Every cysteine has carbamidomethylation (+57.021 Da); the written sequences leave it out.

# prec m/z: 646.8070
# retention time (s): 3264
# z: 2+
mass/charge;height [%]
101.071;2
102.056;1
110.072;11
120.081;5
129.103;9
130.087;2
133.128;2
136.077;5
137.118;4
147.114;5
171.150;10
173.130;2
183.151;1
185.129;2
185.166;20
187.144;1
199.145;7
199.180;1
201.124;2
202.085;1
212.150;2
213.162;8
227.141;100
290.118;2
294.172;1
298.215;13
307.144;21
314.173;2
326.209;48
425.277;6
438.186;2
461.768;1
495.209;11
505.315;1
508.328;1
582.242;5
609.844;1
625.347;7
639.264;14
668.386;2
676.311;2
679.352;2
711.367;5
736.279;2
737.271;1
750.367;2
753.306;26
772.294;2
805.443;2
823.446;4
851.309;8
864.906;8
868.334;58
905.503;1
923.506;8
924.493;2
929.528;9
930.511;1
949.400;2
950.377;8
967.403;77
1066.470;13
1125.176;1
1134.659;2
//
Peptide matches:
- [Acetyl]-ALVVDNGSGMCK - almost certain
Mods: acetylation on the N-terminus; Calculated mass: 1291.5901 Da; Error: +7.3 ppm; Explained intensity: 81%; Cleavages seen: 10 of 11; Observed mass: 1291.599 Da
Identified fragments: {"147.114": "y1", "307.144": "y2", "438.186": "y3", "495.209": "y4", "582.242": "y5", "639.264": "y6", "753.306": "y7", "868.334": "y8", "967.403": "y9", "1066.470": "y10", "227.141": "b2", "326.209": "b3", "425.277": "b4", "711.367": "b7", "129.103": "y1-H2O", "130.087": "y1-NH3", "290.118": "y2-NH3", "736.279": "y7-NH3", "851.309": "y8-NH3", "949.400": "y9-H2O", "950.377": "y9-NH3", "199.145": "a2", "298.215": "a3", "185.166": "internal-LV-CO", "202.085": "internal-GSG", "213.162": "internal-LV", "314.173": "internal-VVD"}

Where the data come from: The sample originates from Homo sapiens. Sample conditions: extract: whole proteome; method: triplex SILAC (light/medium/heavy), basic reversed-phase fractionation, Q Exactive; silac mix: light DMSO, medium lenalidomide 1 uM, heavy lenalidomide 10 uM; fraction: 18. Fragmented using HCD.